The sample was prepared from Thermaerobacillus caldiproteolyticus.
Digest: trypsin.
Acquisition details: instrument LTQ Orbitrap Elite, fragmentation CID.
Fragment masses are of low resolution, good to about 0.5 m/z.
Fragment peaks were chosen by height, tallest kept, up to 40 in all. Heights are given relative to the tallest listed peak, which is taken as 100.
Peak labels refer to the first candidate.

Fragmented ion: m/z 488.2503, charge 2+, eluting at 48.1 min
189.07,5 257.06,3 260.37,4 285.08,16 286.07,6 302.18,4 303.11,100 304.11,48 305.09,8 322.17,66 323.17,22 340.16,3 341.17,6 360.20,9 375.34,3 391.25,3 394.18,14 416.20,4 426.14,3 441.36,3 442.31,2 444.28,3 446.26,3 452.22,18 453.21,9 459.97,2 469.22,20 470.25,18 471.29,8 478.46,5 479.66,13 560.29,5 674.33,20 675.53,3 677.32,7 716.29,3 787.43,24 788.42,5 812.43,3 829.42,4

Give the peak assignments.
y3 = 375.34; y4 = 446.26; y5 = 560.29; y6 = 674.33; y7 = 787.43; y7++ = 394.18; b2 = 189.07; b3 = 302.18; b4 = 416.20; b7 = 716.29; b8 = 829.42; b3-NH3 = 285.08; b8-NH3 = 812.43; y7 M+1 = 788.42

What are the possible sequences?
GMLNNADLK - very high, 99%